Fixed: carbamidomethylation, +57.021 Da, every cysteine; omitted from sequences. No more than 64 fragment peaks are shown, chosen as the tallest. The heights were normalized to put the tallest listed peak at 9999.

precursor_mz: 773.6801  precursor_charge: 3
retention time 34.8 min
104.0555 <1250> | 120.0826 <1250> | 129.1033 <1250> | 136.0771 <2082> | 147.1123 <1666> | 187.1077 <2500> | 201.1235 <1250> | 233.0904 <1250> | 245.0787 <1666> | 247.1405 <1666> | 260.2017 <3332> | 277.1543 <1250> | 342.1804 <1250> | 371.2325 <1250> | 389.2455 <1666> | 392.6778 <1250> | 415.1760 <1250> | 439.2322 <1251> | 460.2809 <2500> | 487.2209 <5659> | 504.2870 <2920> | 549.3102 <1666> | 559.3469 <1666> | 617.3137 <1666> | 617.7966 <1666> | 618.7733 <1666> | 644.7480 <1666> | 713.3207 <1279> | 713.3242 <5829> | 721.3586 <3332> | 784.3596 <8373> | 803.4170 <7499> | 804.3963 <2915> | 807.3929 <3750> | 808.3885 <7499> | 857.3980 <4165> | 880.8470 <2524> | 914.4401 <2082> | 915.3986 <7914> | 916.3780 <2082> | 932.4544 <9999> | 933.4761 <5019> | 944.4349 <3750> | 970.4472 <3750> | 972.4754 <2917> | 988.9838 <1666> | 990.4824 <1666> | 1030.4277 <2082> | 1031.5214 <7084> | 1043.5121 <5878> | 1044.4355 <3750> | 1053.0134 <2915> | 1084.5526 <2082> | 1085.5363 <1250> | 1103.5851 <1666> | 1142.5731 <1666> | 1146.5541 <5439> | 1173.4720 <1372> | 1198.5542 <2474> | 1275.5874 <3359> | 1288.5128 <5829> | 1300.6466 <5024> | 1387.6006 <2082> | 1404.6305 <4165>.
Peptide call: RSENPEAMEEDVEDEVAEIK - near certain, 99%
Mods: none; Precursor error: -1.5 ppm
Explained peaks: immonium M at 104.06; y1-H2O at 129.10; y1 at 147.11; int ED at 245.08; y2 at 260.20; y3-H2O at 371.23; y3 at 389.25; b7++ at 392.68; y4 at 460.28; b4 at 487.22; y5 at 559.35; b11++ at 644.75; b6 at 713.32; b7 at 784.36; y7 at 803.42; b15++ at 880.85; y8-H2O at 914.44; b8 at 915.40; y8 at 932.45; b18++ at 1030.43; y9 at 1031.52; b9 at 1044.44; y10 at 1146.55; b10 at 1173.47; y11 at 1275.59; b11 at 1288.51; b12 at 1387.60; y12 at 1404.63

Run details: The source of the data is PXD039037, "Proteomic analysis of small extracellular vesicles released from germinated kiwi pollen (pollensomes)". The sample analysed here came from Actinidia chinensis. Sample details: material: extracellular vesicles from pollen; treatment: germinated pollen; medium: germination medium (10% sucrose, boric acid, calcium nitrate). Proteolysis: trypsin. The spectra were recorded on TripleTOF 6600.